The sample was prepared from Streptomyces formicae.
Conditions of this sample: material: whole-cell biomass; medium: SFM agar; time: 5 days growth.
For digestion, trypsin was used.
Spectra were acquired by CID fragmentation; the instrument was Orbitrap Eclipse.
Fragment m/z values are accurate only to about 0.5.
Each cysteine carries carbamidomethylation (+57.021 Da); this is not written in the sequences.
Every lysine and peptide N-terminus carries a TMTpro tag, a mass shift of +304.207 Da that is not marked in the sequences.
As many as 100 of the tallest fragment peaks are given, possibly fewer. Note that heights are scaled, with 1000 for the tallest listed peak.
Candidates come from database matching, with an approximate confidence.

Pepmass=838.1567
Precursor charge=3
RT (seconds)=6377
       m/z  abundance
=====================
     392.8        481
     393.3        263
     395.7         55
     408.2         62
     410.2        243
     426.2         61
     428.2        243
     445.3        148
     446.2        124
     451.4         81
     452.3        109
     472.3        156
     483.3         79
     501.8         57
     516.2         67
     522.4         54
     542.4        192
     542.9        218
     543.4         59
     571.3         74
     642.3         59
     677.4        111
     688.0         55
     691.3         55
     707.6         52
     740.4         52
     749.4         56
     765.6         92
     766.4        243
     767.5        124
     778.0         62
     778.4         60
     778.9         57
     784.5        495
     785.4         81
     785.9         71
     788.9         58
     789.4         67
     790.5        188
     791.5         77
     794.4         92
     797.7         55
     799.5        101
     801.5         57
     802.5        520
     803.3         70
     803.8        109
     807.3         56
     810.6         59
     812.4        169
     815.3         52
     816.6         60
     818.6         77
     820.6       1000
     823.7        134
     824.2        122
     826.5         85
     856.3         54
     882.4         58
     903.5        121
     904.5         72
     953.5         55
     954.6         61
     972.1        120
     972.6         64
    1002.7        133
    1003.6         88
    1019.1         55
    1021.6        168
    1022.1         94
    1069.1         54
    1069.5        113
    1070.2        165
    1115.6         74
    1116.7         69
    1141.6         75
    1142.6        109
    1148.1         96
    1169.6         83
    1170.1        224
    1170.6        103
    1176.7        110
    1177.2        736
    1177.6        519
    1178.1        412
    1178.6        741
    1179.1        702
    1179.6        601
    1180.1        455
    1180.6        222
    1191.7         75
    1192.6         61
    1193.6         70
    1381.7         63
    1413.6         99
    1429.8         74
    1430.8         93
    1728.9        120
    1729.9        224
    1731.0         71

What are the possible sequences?
ATAELLVIAQDLADGRVPVTR (90%)

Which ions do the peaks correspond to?
* 784.5 = y7
* 392.8 = y7^2
* 766.4 = y7-H2O
* 1170.1 = b20^2
* 542.4 = y10^2
* 790.5 = b5
* 1021.6 = b17^2
* 472.3 = y4
* 1002.7 = b7
* 767.5 = y7-H2O 13C
* 903.5 = b6
* 1728.9 = b14
* 677.4 = b4
* 452.3 = b6^2
* 1003.6 = b7 13C
* 785.4 = y7 13C
* 791.5 = b5 13C
* 1429.8 = b11
* 1115.6 = b8
* 571.3 = y5
* 904.5 = b6 13C
* 882.4 = y8-NH3
* 953.5 = y9-NH3
* 1069.1 = y20^2

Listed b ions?
b4, b5, b6, b7, b8, b11, b14, b17 and b20.

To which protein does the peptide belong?
Uncharacterized protein (KY5_6286, A0A291QIJ6), residues 637 to 657.

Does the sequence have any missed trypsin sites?
No cut occurred after R16, so the count is 1.

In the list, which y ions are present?
y4, y5, y7, y10 and y20.